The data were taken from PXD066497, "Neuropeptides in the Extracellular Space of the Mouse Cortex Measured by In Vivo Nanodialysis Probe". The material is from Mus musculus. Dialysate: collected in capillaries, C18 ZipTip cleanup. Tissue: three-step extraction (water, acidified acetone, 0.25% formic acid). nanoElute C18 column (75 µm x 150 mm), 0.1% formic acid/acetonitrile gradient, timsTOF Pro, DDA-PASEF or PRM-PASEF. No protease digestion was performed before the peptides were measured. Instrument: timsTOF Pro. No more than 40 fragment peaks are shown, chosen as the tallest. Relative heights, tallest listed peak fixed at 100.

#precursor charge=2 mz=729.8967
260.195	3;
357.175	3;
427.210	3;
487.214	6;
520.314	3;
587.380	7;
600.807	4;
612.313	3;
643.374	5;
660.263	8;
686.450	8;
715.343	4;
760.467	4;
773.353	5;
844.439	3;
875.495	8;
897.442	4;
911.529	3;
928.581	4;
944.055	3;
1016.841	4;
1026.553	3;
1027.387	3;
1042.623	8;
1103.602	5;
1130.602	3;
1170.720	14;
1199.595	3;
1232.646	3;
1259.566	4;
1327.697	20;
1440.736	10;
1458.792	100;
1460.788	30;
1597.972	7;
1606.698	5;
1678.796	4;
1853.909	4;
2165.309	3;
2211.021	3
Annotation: precursor = 1458.792, b11 = 1327.697, y10 = 1170.720, b5 = 660.263, y6 = 686.450, y9 = 1042.623, y5 = 587.380, int(DKNE) = 487.214, b6 = 773.353, y11²⁺ = 643.374, y8 = 928.581, b10 = 1199.595, int(NEL) = 357.175, y2 = 260.195
Best match: [Acetyl]-MDKNELVQKAKL
Confidence in the match: 99%
Chemical formula: C63H111N17O20S; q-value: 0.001; Residues the ladder does not order: Q8-A10
Likely interfering peptide: VEEEVDAMLAVKK, 2+, precursor 730.89. Ions: y7 = 760.467, y8 = 875.495, y10 = 1103.602, y11 = 1232.646